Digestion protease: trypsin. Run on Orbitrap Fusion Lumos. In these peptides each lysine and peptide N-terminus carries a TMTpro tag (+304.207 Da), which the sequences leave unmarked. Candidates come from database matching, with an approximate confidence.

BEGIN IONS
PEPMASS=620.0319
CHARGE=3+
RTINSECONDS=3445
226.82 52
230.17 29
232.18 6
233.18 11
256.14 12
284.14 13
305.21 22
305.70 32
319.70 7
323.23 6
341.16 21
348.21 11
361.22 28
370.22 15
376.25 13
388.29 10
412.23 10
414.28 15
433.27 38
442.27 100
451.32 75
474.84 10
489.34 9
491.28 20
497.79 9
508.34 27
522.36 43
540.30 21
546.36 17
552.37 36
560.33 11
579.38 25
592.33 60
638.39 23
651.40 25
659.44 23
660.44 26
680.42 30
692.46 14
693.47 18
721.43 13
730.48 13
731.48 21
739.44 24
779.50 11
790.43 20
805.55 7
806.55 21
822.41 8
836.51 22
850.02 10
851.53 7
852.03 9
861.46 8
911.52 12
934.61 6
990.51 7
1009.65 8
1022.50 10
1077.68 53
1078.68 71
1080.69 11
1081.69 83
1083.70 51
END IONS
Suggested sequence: HPVTPWGVQTK, 99%
Modifications: only the fixed ones; Monoisotopic mass: 1857.0758 Da; Share of listed intensity explained: 32%; Bond coverage: 8 of 10; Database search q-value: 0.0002; Order taken from the database: P2-V3, P5-W6
Interpreted peaks: tag ion 305.21, b3^2 319.70, int PWG 341.16, b4-H2O^2 361.22, b4^2 370.22, a1 414.28, b1 442.27, y1 451.32, b7^2 540.30, y2 552.37, y7^2 560.33, b3 638.39, y3 680.42, b4-H2O 721.43, b4 739.44, y4 779.50, y5 836.51